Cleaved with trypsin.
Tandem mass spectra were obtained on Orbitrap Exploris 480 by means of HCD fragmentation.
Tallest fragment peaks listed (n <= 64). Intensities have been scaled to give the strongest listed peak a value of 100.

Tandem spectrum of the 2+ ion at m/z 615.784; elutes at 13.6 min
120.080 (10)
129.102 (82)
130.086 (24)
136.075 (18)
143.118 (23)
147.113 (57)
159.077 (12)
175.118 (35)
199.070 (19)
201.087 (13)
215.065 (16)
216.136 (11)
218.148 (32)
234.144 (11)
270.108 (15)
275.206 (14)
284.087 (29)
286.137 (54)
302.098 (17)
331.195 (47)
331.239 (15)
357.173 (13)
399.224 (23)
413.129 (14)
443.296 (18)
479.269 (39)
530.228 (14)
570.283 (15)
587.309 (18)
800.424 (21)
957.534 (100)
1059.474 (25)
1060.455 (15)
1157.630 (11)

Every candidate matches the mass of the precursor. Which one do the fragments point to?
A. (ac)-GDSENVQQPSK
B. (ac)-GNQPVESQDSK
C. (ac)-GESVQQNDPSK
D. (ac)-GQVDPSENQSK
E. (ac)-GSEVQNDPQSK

Candidate A: (ac)-GDSENVQQPSK.

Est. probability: 99%
Peak identities: y1-H2O+ (129.102), y1+ (147.113), y3+ (331.195), b3-H2O+ (284.087), y1-NH3+ (130.086), y7+ (800.424), y5+ (587.309), b3+ (302.098), b2+ (215.065), y5-NH3+ (570.283), b4-H2O+ (413.129), y2+ (234.144), y2-H2O+ (216.136)